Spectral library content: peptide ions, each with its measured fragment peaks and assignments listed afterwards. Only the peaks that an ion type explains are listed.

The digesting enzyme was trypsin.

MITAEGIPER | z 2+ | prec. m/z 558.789
102.055|2 [Imm-E]
104.053|10 [Imm-M]
145.097|10 [int(TA-CO)]
173.092|13 [int(TA)]
175.119|21 [y1+]
187.143|2 [int(IT-CO)]
197.128|5 [int(IT-H2O)]
199.107|1 [int(PE-CO)]
215.139|8 [int(IT)]
217.136|100 [a2+]
227.102|3 [int(PE)]
245.131|22 [b2+]
302.133|6 [int(TAE)]
328.168|7 [b3-H2O+]
346.178|6 [b3+]
359.154|2 [int(TAEG)]
384.187|20 [y3-NH3+]
401.213|29 [y3+]
514.298|5 [y4+]
571.318|45 [y5+]
682.348|5 [y6-H2O+]
700.360|34 [y6+]
771.397|34 [y7+]
854.430|5 [y8-H2O+]
872.444|96 [y8+]
985.525|8 [y9+]
Conf.: confident